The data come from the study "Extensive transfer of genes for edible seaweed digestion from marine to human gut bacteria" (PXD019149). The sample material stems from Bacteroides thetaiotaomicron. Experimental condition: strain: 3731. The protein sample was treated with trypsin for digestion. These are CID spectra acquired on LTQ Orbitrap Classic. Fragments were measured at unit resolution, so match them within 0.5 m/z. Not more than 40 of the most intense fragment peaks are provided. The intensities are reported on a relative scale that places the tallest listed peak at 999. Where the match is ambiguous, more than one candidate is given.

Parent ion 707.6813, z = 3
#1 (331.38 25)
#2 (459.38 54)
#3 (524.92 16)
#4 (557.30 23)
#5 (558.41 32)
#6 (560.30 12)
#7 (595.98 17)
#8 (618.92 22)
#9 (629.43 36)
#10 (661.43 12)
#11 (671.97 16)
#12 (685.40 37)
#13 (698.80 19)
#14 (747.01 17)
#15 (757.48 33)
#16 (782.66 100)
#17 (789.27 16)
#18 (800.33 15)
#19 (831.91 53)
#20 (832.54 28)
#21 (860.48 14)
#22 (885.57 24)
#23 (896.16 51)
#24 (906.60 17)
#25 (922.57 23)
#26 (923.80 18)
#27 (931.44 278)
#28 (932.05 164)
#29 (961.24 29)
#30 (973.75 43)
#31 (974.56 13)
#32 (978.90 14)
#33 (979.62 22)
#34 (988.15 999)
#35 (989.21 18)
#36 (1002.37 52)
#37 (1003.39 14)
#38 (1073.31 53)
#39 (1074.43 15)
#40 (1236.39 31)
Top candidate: AEEQVQDMAAYQQAVQALK
Match confidence: 0.99
Not ruled out: none close
PTMs: none
Molecular formula: C90H145N25O32S
Monoisotopic mass: 2120.0208 Da
Precursor mass error: +0.6 ppm
Residues whose order the peaks leave open: A1-E2, E3-Q4, D7-M8, A10-Y11, A17-L18
Assigned peaks: {"y3": 331.38, "y4": 459.38, "y5": 558.41, "y6": 629.43, "y7": 757.48, "y8": 885.57, "y15²⁺": 832.54, "y17²⁺": 961.24, "b5": 557.30, "b6": 685.40, "b8": 931.44, "b9": 1002.37, "b11²⁺": 618.92, "b14²⁺": 782.66, "b15²⁺": 831.91, "b16²⁺": 896.16, "b18²⁺": 988.15, "b17-H2O²⁺": 922.57, "b9 isotope": 1003.39}